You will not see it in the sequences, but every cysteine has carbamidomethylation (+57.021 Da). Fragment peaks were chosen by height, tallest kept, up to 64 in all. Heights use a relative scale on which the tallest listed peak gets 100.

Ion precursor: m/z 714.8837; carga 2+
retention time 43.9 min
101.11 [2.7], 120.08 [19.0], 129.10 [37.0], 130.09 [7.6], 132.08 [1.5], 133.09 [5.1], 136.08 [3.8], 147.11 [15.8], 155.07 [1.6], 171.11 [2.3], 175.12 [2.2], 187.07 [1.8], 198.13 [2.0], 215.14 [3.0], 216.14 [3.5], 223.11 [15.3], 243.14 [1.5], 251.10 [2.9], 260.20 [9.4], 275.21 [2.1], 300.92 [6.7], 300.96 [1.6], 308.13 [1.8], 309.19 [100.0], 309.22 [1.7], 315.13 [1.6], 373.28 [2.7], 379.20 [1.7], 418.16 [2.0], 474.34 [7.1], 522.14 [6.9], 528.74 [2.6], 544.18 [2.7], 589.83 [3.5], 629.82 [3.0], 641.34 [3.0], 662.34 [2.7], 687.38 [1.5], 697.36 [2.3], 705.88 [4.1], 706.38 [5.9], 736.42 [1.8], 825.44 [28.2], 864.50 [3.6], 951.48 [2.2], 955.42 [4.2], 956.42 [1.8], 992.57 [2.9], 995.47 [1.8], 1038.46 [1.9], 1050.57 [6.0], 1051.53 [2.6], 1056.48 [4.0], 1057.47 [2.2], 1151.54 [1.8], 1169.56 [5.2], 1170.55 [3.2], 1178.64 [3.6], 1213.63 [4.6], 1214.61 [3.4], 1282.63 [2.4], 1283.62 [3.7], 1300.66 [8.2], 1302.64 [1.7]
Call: KSYGEQFDTLLK (0.99)
Mods: none
Calculated mass: 1427.7296 Da
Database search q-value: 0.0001
Source protein: Foldase protein PrsA (prsA, A0AAW8RA13)
Organism: Carnobacterium divergens
Neutral mass: 1427.753 Da
Order taken from the database: G4-E5, F7-D8
Peak identities: a(1) (101.11); immonium F (120.08); y(1)-H2O (129.10); y(1)-NH3 (130.09); immonium Y (136.08); y(1) (147.11); b(2)-H2O (198.13); b(2) (216.14); y(2) (260.20); SYG internal (308.13); GEQ internal (315.13); y(3) (373.28); b(3) (379.20); y(4) (474.34); b(9)++ (528.74); parent-H2O++ (705.88); parent-NH3++ (706.38); y(6) (736.42); y(7) (864.50); b(8) (955.42); b(9)-H2O (1038.46); y(9) (1050.57); b(9) (1056.48); b(10)-H2O (1151.54); b(10) (1169.56); y(10) (1213.63); b(11) (1282.63); y(11)-NH3 (1283.62); y(11) (1300.66)

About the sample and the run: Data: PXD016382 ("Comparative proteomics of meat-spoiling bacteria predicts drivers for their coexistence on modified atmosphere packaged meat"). Conditions of this sample: material: bacterial cells; medium: meat simulation medium; time: exponential growth phase. The digesting enzyme was trypsin. Which instrument and fragmentation? Q Exactive HF-X and HCD.